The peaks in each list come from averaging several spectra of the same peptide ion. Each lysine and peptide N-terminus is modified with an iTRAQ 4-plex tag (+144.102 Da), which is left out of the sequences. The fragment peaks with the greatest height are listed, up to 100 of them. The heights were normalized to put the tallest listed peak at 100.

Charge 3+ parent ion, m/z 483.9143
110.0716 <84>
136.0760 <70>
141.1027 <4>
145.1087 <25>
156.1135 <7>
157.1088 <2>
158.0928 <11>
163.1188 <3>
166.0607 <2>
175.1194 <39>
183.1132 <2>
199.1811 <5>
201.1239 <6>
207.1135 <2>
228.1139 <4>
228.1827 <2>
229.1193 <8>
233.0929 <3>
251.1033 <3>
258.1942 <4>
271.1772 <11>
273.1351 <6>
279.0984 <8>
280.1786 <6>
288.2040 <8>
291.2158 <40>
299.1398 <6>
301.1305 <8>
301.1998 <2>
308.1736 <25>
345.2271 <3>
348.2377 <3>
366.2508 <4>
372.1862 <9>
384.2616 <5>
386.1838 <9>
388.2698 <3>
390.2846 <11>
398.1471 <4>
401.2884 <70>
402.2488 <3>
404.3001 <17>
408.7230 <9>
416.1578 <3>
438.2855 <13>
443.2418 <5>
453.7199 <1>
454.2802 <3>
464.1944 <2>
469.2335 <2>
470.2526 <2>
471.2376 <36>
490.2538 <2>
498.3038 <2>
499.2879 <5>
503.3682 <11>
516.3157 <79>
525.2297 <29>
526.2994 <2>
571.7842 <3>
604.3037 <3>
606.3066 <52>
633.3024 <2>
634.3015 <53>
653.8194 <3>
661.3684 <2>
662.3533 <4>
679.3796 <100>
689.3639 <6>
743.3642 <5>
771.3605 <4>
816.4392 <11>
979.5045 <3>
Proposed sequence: YYYHYDLLR [high]
Modifications: only the fixed ones
Chemical formula: C68[13C]3H96N15[15N]O17
Order taken from the database: none
Identified fragments: 110.0716 (imm(H)); 136.0760 (imm(Y)); 145.1087 (cleaved tag); 157.1088 (y(1)-H2O); 158.0928 (y(1)-NH3); 175.1194 (y(1)); 201.1239 (internal DL-CO); 229.1193 (internal DL); 251.1033 (internal YD-CO); 271.1772 (y(2)-NH3); 273.1351 (internal YH-CO); 279.0984 (internal YD); 280.1786 (a(1)); 288.2040 (y(2)); 301.1305 (internal YH); 308.1736 (b(1)); 384.2616 (y(3)-NH3); 386.1838 (b(4)^2+); 401.2884 (y(3)); 408.7230 (y(6)^2+); 416.1578 (internal HYD); 443.2418 (a(2)); 464.1944 (internal YYH); 471.2376 (b(2)); 490.2538 (y(7)^2+); 498.3038 (y(4)-H2O); 499.2879 (y(4)-NH3); 516.3157 (y(4)); 525.2297 (b(6)^2+); 571.7842 (y(8)^2+); 606.3066 (a(3)); 634.3015 (b(3)); 661.3684 (y(5)-H2O); 662.3533 (y(5)-NH3); 679.3796 (y(5)); 743.3642 (a(4)); 771.3605 (b(4)); 816.4392 (y(6)); 979.5045 (y(7))

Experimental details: The sample was sourced from Plasmodium falciparum. Fragmentation technique: HCD.